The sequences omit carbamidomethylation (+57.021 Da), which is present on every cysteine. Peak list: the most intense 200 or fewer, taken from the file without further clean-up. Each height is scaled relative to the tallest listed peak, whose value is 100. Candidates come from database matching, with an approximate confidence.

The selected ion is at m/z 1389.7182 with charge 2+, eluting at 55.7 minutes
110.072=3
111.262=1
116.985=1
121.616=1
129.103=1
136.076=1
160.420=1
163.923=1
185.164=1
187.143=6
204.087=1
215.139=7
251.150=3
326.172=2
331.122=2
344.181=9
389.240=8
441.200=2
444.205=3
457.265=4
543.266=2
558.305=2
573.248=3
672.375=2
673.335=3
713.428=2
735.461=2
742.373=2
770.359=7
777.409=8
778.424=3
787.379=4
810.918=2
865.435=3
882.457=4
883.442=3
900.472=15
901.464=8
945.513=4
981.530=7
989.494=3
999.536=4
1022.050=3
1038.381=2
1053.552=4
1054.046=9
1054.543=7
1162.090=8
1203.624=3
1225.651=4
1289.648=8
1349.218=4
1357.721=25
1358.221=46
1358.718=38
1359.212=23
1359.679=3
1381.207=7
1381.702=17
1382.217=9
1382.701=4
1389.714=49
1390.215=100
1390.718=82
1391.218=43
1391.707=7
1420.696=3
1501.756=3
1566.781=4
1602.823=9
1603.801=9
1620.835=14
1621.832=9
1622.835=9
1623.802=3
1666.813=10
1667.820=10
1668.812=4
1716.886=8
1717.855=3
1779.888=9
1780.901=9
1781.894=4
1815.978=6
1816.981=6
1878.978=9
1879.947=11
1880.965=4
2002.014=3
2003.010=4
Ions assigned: 389.24: y(3) +LEK | 777.41: y(6) +QM[Oxidation]I | 989.49: y(8) +PD | 1289.65: y(11) +SGR | 1666.81: y(14) +TFE | 1779.89: y(15) +I | 1878.98: y(16) +V | 1053.55: y(18)++ +NI | 215.14: b(2) +TI | 344.18: b(3) +E | 457.27: b(4) +L | 558.31: b(5) +T | 673.34: b(6) +D | 787.38: b(7) +N | 900.47: b(8) +I | 999.54: b(9) +V | 2002.01: b(18) | 129.10: y(1)-H2O | 1225.65: y(11)-CH4SO | 1501.76: y(13)-CH4SO | 326.17: b(3)-H2O | 770.36: b(7)-NH3 | 882.46: b(8)-H2O | 883.44: b(8)-NH3 | 981.53: b(9)-H2O | 187.14: a(2) | 1357.72: precursor-CH4SO++ | 1381.21: precursor-NH3++ | 1389.71: precursor++ | 331.12: TDN internal | 444.21: LTDN internal | 1358.22: precursor-CH4SO++ iso1 | 1358.72: precursor-CH4SO++ iso2 | 1359.21: precursor-CH4SO++ iso3 | 1381.70: precursor-NH3++ iso1 | 1390.22: precursor++ iso1 | 1390.72: precursor++ iso2 | 1391.22: precursor++ iso3 | 1667.82: y(14) iso1 | 1668.81: y(14) iso2 | 1780.90: y(15) iso1 | 1781.89: y(15) iso2 | 2003.01: b(18) iso1
Top candidate: TIELTDNIVITFESGRPDQM[Oxidation]ILEK
How sure: high, 99%
Calculated mass: 2777.4157 Da
Precursor error: +2.2 ppm
Cleavages seen: 13 of 23
From protein: Netrin-G1 (NTNG1, Q9Y2I2)
Measured neutral mass: 2777.422 Da

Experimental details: Material from Homo sapiens was analysed. Protease for the digest: trypsin. Note that fragmentation was by HCD.